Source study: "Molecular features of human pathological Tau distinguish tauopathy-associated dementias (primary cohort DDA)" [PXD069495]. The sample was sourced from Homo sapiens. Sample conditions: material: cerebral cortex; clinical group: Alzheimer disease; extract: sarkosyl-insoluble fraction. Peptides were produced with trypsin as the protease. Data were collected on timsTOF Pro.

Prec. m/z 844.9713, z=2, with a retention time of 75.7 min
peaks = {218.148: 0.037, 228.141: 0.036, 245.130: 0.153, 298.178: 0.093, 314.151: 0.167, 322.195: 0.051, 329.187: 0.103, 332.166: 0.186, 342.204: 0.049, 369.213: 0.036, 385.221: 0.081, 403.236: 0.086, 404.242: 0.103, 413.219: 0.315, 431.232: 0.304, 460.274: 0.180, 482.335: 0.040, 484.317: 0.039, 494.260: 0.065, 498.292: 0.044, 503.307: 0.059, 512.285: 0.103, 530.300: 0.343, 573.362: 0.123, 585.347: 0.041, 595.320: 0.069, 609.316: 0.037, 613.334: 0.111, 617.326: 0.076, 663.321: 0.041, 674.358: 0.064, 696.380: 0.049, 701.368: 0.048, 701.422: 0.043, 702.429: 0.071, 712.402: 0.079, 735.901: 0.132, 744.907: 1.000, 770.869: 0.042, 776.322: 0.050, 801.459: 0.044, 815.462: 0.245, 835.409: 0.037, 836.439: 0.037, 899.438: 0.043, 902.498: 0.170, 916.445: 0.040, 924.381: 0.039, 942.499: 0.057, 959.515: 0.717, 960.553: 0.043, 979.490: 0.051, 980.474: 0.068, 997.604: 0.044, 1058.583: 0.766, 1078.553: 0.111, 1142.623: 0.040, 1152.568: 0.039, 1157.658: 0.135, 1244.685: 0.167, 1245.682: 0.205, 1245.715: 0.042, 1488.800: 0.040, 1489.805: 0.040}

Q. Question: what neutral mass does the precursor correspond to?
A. With 1.00728 as the proton mass, (m/z − 1.00728) × 2 = 1687.928 Da.

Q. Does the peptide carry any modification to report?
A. No, none.

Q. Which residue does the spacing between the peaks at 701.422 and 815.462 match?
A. The gap equals 114.040 and corresponds to asparagine (N), which has a residue mass of 114.043.

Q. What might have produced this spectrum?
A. SIPFSVVGSNQLIEAK - very strong, 99%

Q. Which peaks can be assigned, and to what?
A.
218.148  y2
245.130  PF internal
298.178  b3
329.187  y3-18
431.232  PFSV internal
460.274  y4
530.300  PFSVV internal
573.362  y5
613.334  b6-18
696.380  y13^2
701.422  y6
712.402  b7-18
735.901  y14-18^2
744.907  y14^2
801.459  y15^2
815.462  y7
836.439  precursor-17^2
902.498  y8
942.499  y9-17
959.515  y9
1058.583  y10
1157.658  y11
1244.685  y12
1245.682  y12 iso1
1488.800  y14
1489.805  y14 iso1

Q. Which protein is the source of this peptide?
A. Septin-2 (SEPTIN2, Q15019), residues 234 to 249.

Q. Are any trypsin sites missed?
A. None present.

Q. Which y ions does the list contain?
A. y2, y4, y5, y6, y7, y8, y9, y10, y11, y12, y13, y14 and y15.